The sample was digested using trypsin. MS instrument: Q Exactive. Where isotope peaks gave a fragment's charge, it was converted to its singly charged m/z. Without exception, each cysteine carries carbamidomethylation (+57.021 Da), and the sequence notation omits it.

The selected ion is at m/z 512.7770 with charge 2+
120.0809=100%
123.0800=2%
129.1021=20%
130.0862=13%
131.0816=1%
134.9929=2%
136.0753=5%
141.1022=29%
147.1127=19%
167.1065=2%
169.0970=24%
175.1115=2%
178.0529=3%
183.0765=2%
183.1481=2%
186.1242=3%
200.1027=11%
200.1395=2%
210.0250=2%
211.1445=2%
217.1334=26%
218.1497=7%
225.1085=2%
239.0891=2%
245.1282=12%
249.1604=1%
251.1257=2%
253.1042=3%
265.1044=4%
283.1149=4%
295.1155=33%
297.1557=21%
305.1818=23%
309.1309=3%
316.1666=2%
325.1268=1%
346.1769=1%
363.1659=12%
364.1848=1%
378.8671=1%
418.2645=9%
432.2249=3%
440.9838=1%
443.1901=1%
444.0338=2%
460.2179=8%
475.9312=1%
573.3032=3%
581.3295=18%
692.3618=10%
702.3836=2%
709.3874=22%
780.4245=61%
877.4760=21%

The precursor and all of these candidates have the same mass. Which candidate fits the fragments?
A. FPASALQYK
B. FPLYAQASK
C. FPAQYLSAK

Answer C: FPAQYLSAK.

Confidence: high
Fragment assignments:
mz,ion
147.1127,y(1)
218.1497,y(2)
305.1818,y(3)
418.2645,y(4)
581.3295,y(5)
709.3874,y(6)
780.4245,y(7)
877.4760,y(8)
245.1282,b(2)
316.1666,b(3)
129.1021,y(1)-H2O
130.0862,y(1)-NH3
200.1395,y(2)-H2O
692.3618,y(6)-NH3
217.1334,a(2)
141.1022,PA-CO internal
169.0970,PA internal
200.1027,AQ internal
297.1557,PAQ internal
346.1769,YLS-H2O internal
363.1659,AQY internal
364.1848,YLS internal
460.2179,PAQY internal
573.3032,PAQYL internal
120.0809,immonium F
136.0753,immonium Y